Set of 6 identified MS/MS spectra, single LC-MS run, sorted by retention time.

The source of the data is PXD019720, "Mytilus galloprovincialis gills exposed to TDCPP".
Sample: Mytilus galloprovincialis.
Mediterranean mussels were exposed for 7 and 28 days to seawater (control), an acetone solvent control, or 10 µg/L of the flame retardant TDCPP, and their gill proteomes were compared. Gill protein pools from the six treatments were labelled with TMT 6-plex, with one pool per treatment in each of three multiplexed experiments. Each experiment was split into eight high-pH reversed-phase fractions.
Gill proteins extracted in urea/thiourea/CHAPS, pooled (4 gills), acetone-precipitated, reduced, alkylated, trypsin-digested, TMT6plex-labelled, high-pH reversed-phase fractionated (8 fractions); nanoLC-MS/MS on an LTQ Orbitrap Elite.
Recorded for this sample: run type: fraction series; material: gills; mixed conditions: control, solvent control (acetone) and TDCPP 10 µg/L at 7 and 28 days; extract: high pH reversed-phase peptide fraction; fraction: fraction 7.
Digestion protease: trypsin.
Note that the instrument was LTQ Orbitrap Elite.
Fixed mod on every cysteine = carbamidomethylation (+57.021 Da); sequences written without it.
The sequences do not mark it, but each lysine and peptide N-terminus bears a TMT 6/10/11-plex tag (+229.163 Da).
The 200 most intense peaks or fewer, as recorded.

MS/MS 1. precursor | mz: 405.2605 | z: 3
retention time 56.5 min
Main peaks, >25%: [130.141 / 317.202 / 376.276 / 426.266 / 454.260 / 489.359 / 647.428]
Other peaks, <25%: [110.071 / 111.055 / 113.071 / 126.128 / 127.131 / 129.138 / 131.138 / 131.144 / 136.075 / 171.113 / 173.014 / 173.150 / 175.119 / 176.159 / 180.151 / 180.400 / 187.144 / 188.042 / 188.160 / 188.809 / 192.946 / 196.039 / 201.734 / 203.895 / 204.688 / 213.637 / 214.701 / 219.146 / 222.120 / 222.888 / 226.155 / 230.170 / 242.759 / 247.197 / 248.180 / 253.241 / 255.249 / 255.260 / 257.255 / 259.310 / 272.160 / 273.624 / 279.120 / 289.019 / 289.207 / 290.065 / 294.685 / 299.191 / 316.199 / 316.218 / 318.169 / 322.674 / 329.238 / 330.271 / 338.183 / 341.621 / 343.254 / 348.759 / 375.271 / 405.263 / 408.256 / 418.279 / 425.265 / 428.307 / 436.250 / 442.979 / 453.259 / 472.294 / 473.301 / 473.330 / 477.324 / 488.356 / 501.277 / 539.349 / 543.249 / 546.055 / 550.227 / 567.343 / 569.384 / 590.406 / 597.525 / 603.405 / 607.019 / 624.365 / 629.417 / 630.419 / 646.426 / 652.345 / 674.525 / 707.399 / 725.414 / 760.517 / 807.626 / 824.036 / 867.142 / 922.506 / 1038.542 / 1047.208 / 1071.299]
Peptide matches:
1) SHLGTLK - confident
Mods: only the fixed ones | Precursor error: +0.1 ppm | Share of listed intensity explained: 76% | Order not fixed by the main ion series: none
Fragment assignments: 376.276 y1, 489.359 y2, 590.406 y3, 647.428 y4, 760.517 y5, 317.202 b1, 454.260 b2, 567.343 b3, 624.365 b4, 725.414 b5, 629.417 y4-H2O, 436.250 b2-H2O, 707.399 b5-H2O, 289.207 a1, 426.266 a2, 539.349 a3, 405.263 parent+++, 171.113 int. LG, 272.160 int. LGT, 110.071 H immonium, 230.170 whole tag, 126.128 reporter, 127.131 reporter, 129.138 reporter, 130.141 reporter, 131.138 reporter, 131.144 reporter, 630.419 y4-H2O isotope

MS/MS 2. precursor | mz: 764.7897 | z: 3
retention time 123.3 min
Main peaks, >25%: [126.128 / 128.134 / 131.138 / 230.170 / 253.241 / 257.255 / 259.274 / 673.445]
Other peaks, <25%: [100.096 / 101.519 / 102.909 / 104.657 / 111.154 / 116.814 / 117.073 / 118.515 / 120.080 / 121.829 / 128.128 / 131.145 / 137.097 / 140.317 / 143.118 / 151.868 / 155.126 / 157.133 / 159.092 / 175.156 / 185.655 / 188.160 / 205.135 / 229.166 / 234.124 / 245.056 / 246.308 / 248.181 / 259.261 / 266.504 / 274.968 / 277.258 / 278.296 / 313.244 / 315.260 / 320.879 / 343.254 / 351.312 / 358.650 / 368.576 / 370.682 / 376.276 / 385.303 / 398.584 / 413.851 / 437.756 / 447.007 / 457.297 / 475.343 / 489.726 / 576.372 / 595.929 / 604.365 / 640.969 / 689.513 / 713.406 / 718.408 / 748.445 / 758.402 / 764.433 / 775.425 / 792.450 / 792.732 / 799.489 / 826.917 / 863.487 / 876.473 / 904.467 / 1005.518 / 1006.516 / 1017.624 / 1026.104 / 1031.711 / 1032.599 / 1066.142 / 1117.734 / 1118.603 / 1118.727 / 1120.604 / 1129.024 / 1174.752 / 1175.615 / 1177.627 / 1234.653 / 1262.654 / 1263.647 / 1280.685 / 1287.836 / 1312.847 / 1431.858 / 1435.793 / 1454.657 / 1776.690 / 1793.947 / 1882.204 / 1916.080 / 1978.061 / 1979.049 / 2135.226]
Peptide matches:
1) LNFNGETIGSKPTVK - confident
Mods: only the fixed ones | Precursor error: +0.7 ppm | Share of listed intensity explained: 51% | Order not fixed by the main ion series: P12-T13
Fragment assignments: 376.276 y1, 475.343 y2, 673.445 y4, 1117.734 y6, 1174.752 y7, 1287.836 y8, 343.254 b1, 457.297 b2, 604.365 b3, 718.408 b4, 775.425 b5, 904.467 b6, 1005.518 b7, 1118.603 b8, 1175.615 b9, 1262.654 b10, 758.402 b5-NH3, 315.260 a1, 576.372 a3, 876.473 a6, 1234.653 a10, 120.080 F immonium, 230.170 whole tag, 126.128 reporter, 128.128 reporter, 128.134 reporter, 131.138 reporter, 131.145 reporter, 1006.516 b7 isotope, 1118.727 y6 isotope, 1263.647 b10 isotope

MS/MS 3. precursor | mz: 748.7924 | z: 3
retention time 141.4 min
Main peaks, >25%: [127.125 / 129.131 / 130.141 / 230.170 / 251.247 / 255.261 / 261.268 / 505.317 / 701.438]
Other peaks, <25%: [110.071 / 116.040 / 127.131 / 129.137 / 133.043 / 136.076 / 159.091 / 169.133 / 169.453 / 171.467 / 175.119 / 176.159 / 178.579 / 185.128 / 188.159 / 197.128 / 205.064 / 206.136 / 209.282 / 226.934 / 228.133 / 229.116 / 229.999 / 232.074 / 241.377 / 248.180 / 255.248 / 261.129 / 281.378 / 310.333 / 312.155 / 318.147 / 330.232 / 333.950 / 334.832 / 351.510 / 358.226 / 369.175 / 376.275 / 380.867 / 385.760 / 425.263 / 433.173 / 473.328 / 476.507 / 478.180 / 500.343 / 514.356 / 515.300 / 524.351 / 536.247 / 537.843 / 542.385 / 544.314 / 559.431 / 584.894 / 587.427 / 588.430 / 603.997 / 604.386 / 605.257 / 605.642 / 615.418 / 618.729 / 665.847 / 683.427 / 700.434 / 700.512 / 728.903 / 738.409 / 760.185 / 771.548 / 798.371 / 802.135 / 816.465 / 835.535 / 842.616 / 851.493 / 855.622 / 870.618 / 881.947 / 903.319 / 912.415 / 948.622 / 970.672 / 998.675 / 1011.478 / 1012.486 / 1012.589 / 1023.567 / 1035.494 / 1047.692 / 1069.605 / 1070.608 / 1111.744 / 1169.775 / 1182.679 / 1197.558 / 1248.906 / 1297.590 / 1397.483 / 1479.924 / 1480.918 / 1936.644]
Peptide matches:
1) KLAVQLGM(ox)LDPVEK - confident
Mods: oxidation on M8 | Precursor error: +1.0 ppm | Share of listed intensity explained: 56% | Order not fixed by the main ion series: L6-G7, M8-L9
Fragment assignments: 376.275 y1, 505.317 y2, 604.386 y3, 701.438 y4, 816.465 y5, 587.427 b1, 700.512 b2, 771.548 b3, 870.618 b4, 998.675 b5, 584.894 b7++, 683.427 y4-H2O, 1012.589 y7-CH4SO, 1069.605 y8-CH4SO, 728.903 y11-NH3++, 1479.924 b10-CH4SO, 559.431 a1, 842.616 a4, 312.155 int. DPV, 318.147 int. LGM(ox), 433.173 int. GM(ox)LD, 230.170 whole tag, 127.125 reporter, 127.131 reporter, 129.131 reporter, 129.137 reporter, 130.141 reporter, 588.430 b1 isotope, 1070.608 y8-CH4SO isotope, 1480.918 b10-CH4SO isotope
Probable co-eluting peptide: KTFLVWVNEEDHLR, 3+, precursor 748.76. Ions: 175.119 y1, 425.263 y3, 798.371 y6, 912.415 y7, 948.622 b4, 1011.478 y8, 1047.692 b5, 1197.558 y9

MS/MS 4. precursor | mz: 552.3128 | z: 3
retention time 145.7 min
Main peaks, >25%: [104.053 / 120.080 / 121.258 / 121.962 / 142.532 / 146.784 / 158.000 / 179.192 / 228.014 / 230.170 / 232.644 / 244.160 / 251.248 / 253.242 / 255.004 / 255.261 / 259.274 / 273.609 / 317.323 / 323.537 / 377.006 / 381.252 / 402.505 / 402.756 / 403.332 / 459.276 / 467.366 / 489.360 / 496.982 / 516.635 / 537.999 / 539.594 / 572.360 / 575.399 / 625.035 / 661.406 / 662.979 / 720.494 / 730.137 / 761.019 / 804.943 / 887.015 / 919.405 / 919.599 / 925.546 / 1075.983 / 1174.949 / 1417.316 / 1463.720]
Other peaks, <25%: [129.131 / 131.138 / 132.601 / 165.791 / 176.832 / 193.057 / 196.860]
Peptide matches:
1) TQIMGSFGDLK - probable
Mods: only the fixed ones | Precursor error: -0.0 ppm | Share of listed intensity explained: 22% | Order not fixed by the main ion series: T1-Q2, M4-F7, G8-D9, L10-K11
Fragment assignments: 489.360 y2, 661.406 y4, 459.276 b2, 572.360 b3, 104.053 M immonium, 120.080 F immonium, 230.170 whole tag, 129.131 reporter, 131.138 reporter

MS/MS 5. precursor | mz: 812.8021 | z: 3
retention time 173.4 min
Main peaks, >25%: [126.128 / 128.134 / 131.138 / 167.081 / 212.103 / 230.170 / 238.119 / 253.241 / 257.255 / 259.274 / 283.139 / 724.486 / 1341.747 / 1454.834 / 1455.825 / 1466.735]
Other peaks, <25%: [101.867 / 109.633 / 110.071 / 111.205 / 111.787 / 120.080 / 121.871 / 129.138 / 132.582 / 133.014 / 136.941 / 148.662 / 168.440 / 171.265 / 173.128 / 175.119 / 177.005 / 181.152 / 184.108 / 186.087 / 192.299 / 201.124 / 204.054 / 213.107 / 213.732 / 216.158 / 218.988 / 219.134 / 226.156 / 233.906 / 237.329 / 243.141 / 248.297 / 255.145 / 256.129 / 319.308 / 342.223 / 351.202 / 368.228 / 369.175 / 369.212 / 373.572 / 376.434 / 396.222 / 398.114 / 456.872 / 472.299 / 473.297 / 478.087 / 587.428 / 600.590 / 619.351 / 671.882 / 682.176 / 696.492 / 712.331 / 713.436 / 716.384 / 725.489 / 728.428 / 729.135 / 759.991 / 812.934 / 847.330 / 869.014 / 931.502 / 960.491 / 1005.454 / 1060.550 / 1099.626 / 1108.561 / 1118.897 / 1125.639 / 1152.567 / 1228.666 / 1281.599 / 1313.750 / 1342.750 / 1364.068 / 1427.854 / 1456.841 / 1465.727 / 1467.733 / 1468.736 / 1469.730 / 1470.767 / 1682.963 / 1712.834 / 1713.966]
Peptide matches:
1) KHPYDELLPSAIPNAISI - probable
Mods: only the fixed ones | Precursor error: +0.6 ppm | Share of listed intensity explained: 26% | Order not fixed by the main ion series: P3-D5, P9-I16, S17-I18
Fragment assignments: 219.134 y2, 587.428 b1, 724.486 b2, 1099.626 b5, 1228.666 b6, 1341.747 b7, 1454.834 b8, 201.124 y2-H2O, 696.492 a2, 1313.750 a7, 110.071 H immonium, 230.170 whole tag, 126.128 reporter, 128.134 reporter, 129.138 reporter, 131.138 reporter, 725.489 b2 isotope, 1342.750 b7 isotope, 1455.825 b8 isotope

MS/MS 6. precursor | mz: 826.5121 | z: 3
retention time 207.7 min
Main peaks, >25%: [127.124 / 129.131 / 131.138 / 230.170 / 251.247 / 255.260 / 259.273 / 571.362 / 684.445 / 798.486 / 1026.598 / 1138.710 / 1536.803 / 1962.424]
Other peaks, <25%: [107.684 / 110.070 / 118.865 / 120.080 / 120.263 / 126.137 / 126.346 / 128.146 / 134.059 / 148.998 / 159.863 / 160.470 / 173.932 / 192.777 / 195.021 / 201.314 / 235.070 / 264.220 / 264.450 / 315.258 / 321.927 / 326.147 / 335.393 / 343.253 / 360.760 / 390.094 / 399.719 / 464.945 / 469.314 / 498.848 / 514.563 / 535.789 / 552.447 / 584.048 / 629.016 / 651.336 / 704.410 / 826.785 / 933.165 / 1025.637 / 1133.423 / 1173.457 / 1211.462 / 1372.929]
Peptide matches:
1) ILDINLDTIVLEYKK - confident
Mods: only the fixed ones | Precursor error: +0.8 ppm | Share of listed intensity explained: 37% | Order not fixed by the main ion series: L2-D3, L6-D7, T8-V10, E12-K15
Fragment assignments: 1025.637 y4, 1138.710 y5, 343.253 b1, 571.362 b3, 684.445 b4, 798.486 b5, 1026.598 b7, 315.258 a1, 230.170 whole tag, 127.124 reporter, 129.131 reporter, 131.138 reporter